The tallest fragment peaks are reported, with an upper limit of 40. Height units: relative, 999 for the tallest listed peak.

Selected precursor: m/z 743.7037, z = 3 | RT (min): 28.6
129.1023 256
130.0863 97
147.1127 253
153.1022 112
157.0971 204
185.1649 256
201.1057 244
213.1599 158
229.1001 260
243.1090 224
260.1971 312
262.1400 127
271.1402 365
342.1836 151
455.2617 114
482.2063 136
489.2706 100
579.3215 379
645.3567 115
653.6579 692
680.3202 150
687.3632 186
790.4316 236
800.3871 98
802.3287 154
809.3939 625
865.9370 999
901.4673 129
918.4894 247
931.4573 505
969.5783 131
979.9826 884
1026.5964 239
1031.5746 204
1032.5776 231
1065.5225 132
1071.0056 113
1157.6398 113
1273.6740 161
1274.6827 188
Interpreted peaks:
147.1127: y1
260.1971: y2
645.3567: y6
969.5783: y9
1026.5964: y10
1157.6398: y11
579.3215: y11^2+
687.3632: y13^2+
809.3939: y15^2+
865.9370: y16^2+
931.4573: y17^2+
979.9826: y18^2+
653.6579: y18^3+
1065.5225: y20^2+
157.0971: b2
271.1402: b3
130.0863: y1-NH3
800.3871: y15-H2O^2+
482.2063: b5-NH3
129.1023: a2
201.1057: internal-PM-CO
229.1001: internal-PM
342.1836: internal-PML
Assignment: VGNPMLEDTDMGPKVNAAELK - 99%
Modified residues: none
Chemical formula: C94H157N25O33S2
Theoretical neutral mass: 2228.0817 Da
Precursor error: +3.4 ppm
Bond coverage: 13 of 20
Protein match: Lactaldehyde dehydrogenase (Celly_0411, F0RIC0)
Protein's organism: Cellulophaga lytica
Neutral mass: 2228.089 Da
Likely interfering peptide: LVNQLQSTLNIDK (2+), giving b2 213.1599, y2 262.1400, b4 455.2617, y4 489.2706, y7 790.4316, y8 918.4894, y9 1031.5746, y11 1273.6740

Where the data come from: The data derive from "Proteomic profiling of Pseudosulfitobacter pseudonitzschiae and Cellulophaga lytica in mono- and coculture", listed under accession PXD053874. Species in the dataset: Cellulophaga lytica and Pseudosulfitobacter pseudonitzschiae. Cells harvested from RMAR agar plates, lysed in SDS/DTT buffer by sonication, digested using protein aggregation capture on microparticles; nano-LC (nLC1000) Orbitrap Exploris 480 data-dependent MS/MS, label-free quantification with MaxQuant. The peptides come from proteins digested with trypsin. How were the spectra acquired? On Orbitrap Exploris 480, using HCD.